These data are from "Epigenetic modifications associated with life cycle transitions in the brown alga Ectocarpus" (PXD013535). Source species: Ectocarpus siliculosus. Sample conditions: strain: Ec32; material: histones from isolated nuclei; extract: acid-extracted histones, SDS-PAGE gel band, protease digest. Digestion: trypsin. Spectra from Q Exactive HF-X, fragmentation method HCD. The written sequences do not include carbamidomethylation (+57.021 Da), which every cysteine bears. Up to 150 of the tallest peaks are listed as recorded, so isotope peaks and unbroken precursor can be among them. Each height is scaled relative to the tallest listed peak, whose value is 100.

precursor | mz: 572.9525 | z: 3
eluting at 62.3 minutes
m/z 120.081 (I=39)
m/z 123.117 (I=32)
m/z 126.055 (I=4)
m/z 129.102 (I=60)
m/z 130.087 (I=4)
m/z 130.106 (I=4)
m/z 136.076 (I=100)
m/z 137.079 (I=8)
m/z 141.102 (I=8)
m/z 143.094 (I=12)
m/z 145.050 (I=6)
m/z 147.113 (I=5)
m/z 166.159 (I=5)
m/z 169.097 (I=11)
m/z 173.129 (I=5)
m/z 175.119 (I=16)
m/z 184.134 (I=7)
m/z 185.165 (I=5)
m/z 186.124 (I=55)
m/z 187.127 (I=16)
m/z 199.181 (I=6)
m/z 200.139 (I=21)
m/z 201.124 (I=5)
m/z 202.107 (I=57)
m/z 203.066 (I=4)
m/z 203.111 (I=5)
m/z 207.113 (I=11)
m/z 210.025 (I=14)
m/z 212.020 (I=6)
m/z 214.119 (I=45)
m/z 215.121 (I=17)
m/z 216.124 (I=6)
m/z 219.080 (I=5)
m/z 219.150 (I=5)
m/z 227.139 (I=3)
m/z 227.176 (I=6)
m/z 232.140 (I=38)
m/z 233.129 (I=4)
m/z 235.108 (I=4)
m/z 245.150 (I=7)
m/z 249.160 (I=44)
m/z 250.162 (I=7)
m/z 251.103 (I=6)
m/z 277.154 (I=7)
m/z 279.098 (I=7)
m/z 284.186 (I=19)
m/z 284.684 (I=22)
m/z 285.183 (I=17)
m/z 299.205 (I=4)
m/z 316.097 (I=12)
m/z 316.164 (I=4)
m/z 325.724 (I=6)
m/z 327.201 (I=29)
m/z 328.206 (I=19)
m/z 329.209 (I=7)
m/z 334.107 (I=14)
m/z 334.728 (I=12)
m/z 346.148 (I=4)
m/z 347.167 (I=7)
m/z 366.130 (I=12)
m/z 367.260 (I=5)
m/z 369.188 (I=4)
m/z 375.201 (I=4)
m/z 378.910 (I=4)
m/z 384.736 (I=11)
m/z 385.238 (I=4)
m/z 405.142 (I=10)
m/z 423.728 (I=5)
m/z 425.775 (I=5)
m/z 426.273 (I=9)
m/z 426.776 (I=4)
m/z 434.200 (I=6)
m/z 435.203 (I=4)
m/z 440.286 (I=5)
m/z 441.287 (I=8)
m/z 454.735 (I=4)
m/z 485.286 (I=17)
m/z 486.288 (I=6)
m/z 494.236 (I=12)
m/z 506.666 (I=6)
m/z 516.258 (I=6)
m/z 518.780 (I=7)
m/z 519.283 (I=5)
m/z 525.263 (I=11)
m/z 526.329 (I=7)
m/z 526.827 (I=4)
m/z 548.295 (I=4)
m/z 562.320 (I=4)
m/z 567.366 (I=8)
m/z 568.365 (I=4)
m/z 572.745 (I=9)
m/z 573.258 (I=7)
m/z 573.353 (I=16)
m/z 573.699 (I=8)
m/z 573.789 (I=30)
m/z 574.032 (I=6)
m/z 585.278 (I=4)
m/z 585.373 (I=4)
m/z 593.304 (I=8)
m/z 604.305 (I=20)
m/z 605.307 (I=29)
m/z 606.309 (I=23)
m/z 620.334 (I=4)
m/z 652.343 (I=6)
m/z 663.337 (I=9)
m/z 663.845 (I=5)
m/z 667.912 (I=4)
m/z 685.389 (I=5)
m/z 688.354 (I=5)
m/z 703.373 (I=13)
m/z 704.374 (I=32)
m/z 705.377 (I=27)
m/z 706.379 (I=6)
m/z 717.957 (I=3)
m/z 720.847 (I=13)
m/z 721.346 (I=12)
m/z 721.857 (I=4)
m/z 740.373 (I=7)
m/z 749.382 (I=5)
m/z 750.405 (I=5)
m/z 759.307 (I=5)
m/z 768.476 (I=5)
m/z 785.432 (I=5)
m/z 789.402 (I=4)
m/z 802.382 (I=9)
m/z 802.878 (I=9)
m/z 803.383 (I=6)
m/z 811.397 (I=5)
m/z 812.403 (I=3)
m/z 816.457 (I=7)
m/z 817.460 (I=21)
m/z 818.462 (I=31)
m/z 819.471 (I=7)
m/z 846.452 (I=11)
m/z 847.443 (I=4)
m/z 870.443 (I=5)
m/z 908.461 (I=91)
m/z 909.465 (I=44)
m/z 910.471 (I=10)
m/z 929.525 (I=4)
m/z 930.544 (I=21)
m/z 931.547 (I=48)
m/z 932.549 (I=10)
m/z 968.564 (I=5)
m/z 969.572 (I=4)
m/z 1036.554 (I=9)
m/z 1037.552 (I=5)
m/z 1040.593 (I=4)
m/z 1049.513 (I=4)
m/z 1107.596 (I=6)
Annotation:
y1+ +R: 175.119
y2+ +G: 232.140
y3+ +D: 347.167
y4+ +F: 494.236
y5+ +V: 593.304
y6+ +F: 740.373
y8+ +PA: 908.461
y8++: 454.735
y9+ +K: 1036.554
y9++: 518.780
y10+ +A: 1107.596
y12++ +SM: 663.337
y13++ +D: 720.847
y14++ +Y: 802.382
b2+ +IY: 277.154
a2+: 249.160
DSM-H2O internal: 316.097
PAF internal: 316.164
DSM internal: 334.107
YDS internal: 366.130
DSMA internal: 405.142
imm F: 120.081
imm Y: 136.076
imm Y iso1: 137.079
a2+ iso1: 250.162
y9++ iso1: 519.283
y12++ iso1: 663.845
y13++ iso1: 721.346
y14++ iso1: 802.878
y14++ iso2: 803.383
y8+ iso1: 909.465
y8+ iso2: 910.471
y9+ iso1: 1037.552
Assignment: IYDSMAKPAFVFDGR, probability 0.99
PTMs: none; Chemical formula: C79H117N19O22S; Precursor error: +0.9 ppm; Bond coverage: 12 of 14; Precursor neutral mass: 1715.836 Da; Stretches of unproven order: S4-M5, P8-A9
Probable co-eluting peptide: NVLLVGLSGDR (2+, m/z 571.83): b2+ 214.119, b3+ 327.201, y4+ 434.200, b4+ 440.286, y6+ 604.305, y7+ 703.373, y8+ 816.457